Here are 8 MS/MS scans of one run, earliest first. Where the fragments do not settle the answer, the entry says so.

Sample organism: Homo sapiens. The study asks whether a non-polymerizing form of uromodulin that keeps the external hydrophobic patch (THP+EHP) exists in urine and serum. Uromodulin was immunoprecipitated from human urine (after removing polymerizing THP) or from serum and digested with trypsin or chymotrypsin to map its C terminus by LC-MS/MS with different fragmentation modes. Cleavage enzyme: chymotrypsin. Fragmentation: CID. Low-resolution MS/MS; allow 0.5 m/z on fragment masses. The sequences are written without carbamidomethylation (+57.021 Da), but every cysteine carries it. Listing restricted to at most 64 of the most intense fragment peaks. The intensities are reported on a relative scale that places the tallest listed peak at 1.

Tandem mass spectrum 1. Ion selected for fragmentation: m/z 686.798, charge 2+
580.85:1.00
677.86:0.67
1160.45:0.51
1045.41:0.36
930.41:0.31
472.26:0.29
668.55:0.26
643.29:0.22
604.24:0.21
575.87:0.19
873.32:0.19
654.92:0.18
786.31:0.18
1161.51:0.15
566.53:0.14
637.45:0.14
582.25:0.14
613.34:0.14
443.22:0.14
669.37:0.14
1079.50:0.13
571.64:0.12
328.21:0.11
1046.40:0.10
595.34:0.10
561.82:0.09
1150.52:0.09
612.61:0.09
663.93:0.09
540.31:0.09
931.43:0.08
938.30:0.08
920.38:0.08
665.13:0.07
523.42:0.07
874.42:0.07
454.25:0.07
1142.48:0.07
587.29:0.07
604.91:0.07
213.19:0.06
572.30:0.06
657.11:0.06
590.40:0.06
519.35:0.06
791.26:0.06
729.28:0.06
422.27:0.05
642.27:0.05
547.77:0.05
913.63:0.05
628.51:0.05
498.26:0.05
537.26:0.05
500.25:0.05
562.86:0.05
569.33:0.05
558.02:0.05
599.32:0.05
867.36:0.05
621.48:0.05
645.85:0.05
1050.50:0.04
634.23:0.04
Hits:
  VIDN[+0.9840]GSGM[+15.9949]CKAGF (0.99)
PTMs: deamidation on N4 and oxidation on M8; Monoisotopic mass: 1371.5799 Da
Peak identities: b2 = 213.19 | b3 = 328.21 | y4 = 422.27 | b4 = 443.22 | a5 = 472.26 | b5 = 500.25 | y10++ = 523.42 | b10++ = 540.31 | b6-H2O = 569.33 | b11++ = 575.87 | y11++ = 580.85 | y5 = 582.25 | b6 = 587.29 | b12++ = 604.24 | y12++ = 637.45 | p-H2O++ = 677.86 | y6 = 729.28 | y7 = 786.31 | b8 = 791.26 | y8 = 873.32 | y8 isotope = 874.42 | y9 = 930.41 | y9 isotope = 931.43 | y10 = 1045.41 | y10 isotope = 1046.40 | b10 = 1079.50 | y11-H2O = 1142.48 | b11 = 1150.52 | y11 = 1160.45 | y11 isotope = 1161.51

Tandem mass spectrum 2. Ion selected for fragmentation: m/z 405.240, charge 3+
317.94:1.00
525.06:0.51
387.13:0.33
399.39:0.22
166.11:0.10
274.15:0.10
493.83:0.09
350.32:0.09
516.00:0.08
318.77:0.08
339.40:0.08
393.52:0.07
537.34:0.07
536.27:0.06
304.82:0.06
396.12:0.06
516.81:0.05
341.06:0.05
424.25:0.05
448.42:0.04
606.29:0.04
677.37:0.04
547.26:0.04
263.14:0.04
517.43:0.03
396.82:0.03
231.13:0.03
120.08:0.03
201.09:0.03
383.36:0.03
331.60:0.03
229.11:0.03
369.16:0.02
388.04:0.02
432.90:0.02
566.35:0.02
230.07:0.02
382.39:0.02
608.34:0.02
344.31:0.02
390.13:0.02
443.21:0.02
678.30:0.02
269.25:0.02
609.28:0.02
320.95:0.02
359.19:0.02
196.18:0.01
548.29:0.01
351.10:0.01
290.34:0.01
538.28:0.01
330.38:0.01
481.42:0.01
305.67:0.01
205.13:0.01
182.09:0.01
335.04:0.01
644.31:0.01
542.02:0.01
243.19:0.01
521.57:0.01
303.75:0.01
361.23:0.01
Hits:
  RLPGLAKQPSF (0.99)
PTMs: none; Monoisotopic mass: 1212.6979 Da; From protein: Lysosomal protective protein (CTSA, P10619)
Peak identities: immonium F = 120.08 | y1 = 166.11 | b6++ = 304.82 | y3 or b10+++ = 350.32 | p-H2O+++ = 399.39 | b8++ = 432.90 | b10-H2O++ = 516.00 | b10++ = 525.06 | b5 = 537.34 | b5 isotope = 538.28 | y5 = 606.29 | y6 = 677.37 | y6 isotope = 678.30

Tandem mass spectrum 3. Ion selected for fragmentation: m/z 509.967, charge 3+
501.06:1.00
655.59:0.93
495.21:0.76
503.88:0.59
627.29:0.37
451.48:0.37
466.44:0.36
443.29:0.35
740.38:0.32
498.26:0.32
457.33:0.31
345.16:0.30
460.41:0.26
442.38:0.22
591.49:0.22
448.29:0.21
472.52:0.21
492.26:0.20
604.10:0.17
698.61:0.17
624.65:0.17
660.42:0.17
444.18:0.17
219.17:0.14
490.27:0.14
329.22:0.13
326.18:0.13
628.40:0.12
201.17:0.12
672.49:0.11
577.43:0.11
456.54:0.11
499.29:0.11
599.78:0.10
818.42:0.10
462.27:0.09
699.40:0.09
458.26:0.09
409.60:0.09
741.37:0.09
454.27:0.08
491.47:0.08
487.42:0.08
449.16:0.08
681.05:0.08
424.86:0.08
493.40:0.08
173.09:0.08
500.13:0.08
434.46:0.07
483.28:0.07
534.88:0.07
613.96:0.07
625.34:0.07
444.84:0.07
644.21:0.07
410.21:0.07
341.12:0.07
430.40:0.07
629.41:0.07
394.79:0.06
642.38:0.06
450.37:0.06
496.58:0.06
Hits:
  RNVQELKEAIKSL (0.99)
PTMs: none; Monoisotopic mass: 1526.8780 Da; From protein: Collagen alpha-1(VI) chain (COL6A1, P12109)
Peak identities: y2-H2O = 201.17 | y2 = 219.17 | y3-H2O = 329.22 | y7++ = 394.79 | y8-H2O++ or y4-H2O = 442.38 | y8++ = 451.48 | y4 = 460.41 | b12+++ = 466.44 | b8-H2O++ = 490.27 | b4 = 498.26 | p-H2O+++ = 503.88 | b9++ = 534.88 | b10++ = 591.49 | b5 = 627.29 | b5 isotope = 628.40 | y6-H2O = 642.38 | b11++ = 655.59 | y6 = 660.42 | b6 = 740.38 | b6 isotope = 741.37

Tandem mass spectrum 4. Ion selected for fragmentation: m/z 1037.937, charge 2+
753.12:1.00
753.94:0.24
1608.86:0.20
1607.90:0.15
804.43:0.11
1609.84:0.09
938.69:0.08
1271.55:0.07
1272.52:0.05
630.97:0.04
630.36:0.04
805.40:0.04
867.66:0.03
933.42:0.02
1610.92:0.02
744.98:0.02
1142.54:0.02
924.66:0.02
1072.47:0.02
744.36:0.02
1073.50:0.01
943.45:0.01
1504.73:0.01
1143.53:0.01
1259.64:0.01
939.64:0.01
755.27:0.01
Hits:
  AQPKAEDDTWEPDVNECA (0.60)
Peak identities: y7 = 804.43 | y7 isotope = 805.40 | y8 = 933.42 | y16++ = 938.69 | b10 = 1142.54 | b10 isotope = 1143.53 | b11 = 1271.55 | b11 isotope = 1272.52

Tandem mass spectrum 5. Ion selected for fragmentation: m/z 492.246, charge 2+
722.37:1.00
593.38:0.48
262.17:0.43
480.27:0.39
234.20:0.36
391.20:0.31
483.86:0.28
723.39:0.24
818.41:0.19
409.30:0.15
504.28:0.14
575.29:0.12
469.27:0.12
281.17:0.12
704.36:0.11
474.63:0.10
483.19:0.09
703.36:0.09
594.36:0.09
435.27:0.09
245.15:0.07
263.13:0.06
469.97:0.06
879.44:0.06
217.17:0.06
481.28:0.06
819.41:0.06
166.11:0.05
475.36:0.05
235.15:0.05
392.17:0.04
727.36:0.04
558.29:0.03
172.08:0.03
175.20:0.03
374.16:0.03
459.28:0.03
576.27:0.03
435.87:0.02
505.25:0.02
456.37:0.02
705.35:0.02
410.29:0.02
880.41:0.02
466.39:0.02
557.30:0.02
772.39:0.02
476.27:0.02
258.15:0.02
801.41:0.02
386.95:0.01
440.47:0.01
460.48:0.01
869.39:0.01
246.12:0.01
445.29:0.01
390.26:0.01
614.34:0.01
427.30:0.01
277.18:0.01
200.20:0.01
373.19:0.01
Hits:
  NFEIAKDF (0.99)
PTMs: none; Monoisotopic mass: 982.4760 Da; From protein: Collagen alpha-1(VI) chain (COL6A1, P12109)
Peak identities: y1 = 166.11 | a2 = 234.20 | b2-NH3 = 245.15 | b2 = 262.17 | y2 = 281.17 | b3-NH3 = 374.16 | b3 = 391.20 | y3 = 409.30 | y3 isotope = 410.29 | y7++ = 435.27 | y4 = 480.27 | y4 isotope = 481.28 | p-H2O++ = 483.19 | b4 = 504.28 | b4 isotope = 505.25 | b5-NH3 = 558.29 | b5 = 575.29 | y5 = 593.38 | y5 isotope = 594.36 | b6 = 703.36 | y6-H2O = 704.36 | y6 = 722.37 | y6 isotope = 723.39 | b7 = 818.41 | b7 isotope = 819.41

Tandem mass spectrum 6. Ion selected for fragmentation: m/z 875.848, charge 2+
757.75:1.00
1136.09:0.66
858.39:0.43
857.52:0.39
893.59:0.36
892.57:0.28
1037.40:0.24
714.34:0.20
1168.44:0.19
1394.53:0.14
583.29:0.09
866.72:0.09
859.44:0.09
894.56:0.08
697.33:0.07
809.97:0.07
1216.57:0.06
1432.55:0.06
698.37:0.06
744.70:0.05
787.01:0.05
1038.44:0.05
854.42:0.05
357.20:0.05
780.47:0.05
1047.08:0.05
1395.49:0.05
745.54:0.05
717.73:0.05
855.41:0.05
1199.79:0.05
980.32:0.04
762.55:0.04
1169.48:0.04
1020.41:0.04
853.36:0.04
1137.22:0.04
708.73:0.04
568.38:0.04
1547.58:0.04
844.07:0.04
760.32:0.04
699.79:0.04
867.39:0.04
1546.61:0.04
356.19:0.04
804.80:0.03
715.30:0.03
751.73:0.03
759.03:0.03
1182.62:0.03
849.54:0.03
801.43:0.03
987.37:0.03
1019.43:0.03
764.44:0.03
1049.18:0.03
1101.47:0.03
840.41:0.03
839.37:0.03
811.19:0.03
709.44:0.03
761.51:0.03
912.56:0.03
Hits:
  ELNPEMGTDNDSENW (0.99)
PTMs: none; Monoisotopic mass: 1749.6788 Da; From protein: L-lactate dehydrogenase B chain (LDHB, P07195)
Peak identities: b3 = 357.20 | b5 = 583.29 | b6-NH3 = 697.33 | b6 = 714.34 | b6 isotope = 715.30 | y6 = 764.44 | b8-H2O = 854.42 | p-H2O++ = 866.72 | y8 = 980.32 | b9 = 987.37 | y9-H2O = 1019.43 | y9-NH3 = 1020.41 | y9 = 1037.40 | y9 isotope = 1038.44 | b10 = 1101.47 | y10 = 1168.44 | y10 isotope = 1169.48 | b11 = 1216.57 | y12 = 1394.53 | y12 isotope = 1395.49 | b13 = 1432.55 | b14 = 1546.61 | b14 isotope = 1547.58

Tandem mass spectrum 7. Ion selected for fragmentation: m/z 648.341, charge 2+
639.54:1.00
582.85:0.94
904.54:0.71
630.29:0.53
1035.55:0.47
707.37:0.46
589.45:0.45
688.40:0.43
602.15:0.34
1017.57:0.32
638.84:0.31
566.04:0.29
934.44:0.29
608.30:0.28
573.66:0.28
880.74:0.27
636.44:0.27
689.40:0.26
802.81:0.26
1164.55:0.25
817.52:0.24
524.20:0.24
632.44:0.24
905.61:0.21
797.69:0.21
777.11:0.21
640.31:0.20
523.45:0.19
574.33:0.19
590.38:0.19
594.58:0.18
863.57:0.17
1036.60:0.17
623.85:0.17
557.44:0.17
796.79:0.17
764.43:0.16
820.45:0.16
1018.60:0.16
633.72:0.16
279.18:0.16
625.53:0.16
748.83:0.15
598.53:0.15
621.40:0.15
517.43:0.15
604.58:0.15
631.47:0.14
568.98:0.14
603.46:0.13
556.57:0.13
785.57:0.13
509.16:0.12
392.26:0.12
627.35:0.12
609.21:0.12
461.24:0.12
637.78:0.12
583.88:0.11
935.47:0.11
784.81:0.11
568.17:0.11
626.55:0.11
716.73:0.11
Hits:
  YN[+0.9840]ISEVKVTEL (0.95)
PTMs: deamidation on N2; Monoisotopic mass: 1294.6656 Da; From protein: Phospholipid transfer protein (PLTP, P55058)
Peak identities: b2 = 279.18 | b3 = 392.26 | y4 or b4-H2O = 461.24 | b10++ = 582.85 | y5 = 589.45 | y5 isotope = 590.38 | b5 = 608.30 | b5 isotope = 609.21 | p-H2O++ = 639.54 | y6 = 688.40 | b6 = 707.37 | y7 = 817.52 | y8 = 904.54 | y8 isotope = 905.61 | b8 = 934.44 | b8 isotope = 935.47 | y9 = 1017.57 | y9 isotope = 1018.60 | b9 = 1035.55 | b9 isotope = 1036.60 | b10 = 1164.55

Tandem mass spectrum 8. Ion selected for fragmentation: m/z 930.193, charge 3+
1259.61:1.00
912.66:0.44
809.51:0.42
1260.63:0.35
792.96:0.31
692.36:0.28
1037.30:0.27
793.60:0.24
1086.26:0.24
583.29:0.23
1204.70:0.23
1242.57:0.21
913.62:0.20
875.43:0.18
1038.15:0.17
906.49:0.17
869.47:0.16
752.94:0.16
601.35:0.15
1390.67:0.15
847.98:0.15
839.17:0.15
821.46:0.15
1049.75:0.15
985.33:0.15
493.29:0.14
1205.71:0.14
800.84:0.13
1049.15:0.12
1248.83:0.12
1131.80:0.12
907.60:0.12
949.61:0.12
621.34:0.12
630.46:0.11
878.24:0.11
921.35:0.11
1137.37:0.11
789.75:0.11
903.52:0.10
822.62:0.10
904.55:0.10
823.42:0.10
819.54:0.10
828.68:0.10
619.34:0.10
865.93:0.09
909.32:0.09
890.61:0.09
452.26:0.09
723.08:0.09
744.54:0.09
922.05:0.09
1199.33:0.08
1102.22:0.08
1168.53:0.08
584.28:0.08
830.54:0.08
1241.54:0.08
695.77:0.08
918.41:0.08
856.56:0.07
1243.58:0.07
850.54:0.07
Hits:
  LLRLPEKVPSAPPQEVTLKPGN[+0.9840]GTVF (0.75)
Peak identities: y7 = 692.36 | y13++ = 695.77 | y14++ = 744.54 | y15++ = 792.96 | b15-H2O++ or y16-H2O++ = 819.54 | b15++ or y16++ = 828.68 | b7 = 850.54 | b16++ = 878.24 | b8 = 949.61 | b18++ = 985.33 | b19++ = 1049.15 | b11 = 1204.70 | b11 isotope = 1205.71 | y13 = 1390.67